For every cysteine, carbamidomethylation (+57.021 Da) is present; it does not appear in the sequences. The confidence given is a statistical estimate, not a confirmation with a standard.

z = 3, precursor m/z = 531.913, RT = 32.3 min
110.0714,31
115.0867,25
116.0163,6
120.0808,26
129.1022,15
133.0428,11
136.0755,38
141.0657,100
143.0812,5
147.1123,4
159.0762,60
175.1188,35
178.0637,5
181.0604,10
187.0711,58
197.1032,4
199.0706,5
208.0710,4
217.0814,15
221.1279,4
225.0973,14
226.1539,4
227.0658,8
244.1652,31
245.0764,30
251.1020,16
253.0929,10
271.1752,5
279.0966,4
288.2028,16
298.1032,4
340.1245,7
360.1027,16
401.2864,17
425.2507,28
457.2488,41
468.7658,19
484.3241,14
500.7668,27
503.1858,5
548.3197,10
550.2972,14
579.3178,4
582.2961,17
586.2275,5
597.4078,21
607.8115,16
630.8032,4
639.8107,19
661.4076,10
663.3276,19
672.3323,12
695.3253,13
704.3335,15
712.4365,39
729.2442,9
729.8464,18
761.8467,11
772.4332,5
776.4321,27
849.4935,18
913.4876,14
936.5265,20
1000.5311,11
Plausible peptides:
  ADEDYSHDLM[+15.9949]LLR, 0.99
Chemical formula: C67H104N18O25S
Calculated mass: 1592.7141 Da
Intensity explained: 74%
Taxon: Homo sapiens
Order not shown by the fragments: none
Explained peaks: 110.0714 immonium H, 136.0755 immonium Y, 159.0762 a2, 175.1188 y1, 187.0711 b2, 197.1032 int SH-28, 217.0814 int DE-28, 225.0973 int SH, 227.0658 int DE-18, 245.0764 int DE, 251.1020 int YS, 253.0929 int HD, 271.1752 y2-17, 279.0966 int DY, 288.2028 y2, 298.1032 b3-18, 340.1245 int SHD, 360.1027 int DED, 401.2864 y3, 425.2507 y7-64^2, 457.2488 y7^2, 468.7658 y8-64^2, 484.3241 y4-64, 500.7668 y8^2, 503.1858 int DYSH, 548.3197 y4, 550.2972 y9-64^2, 582.2961 y9^2, 597.4078 y5-64, 607.8115 y10-64^2, 630.8032 y10-18^2, 639.8107 y10^2, 661.4076 y5, 672.3323 y11-64^2, 695.3253 y11-18^2, 704.3335 y11^2, 712.4365 y6-64, 729.8464 y12-64^2, 761.8467 y12^2, 776.4321 y6, 849.4935 y7-64, 913.4876 y7, 936.5265 y8-64, 1000.5311 y8

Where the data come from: The biological material was derived from Homo sapiens. Conditions of this sample: material: urine; clinical group: healthy; extract: protein fraction (ultrafiltration retentate, digested); fraction: fraction 6; method: LC-MS/MS, Q Exactive. For these spectra the fragmentation method was HCD.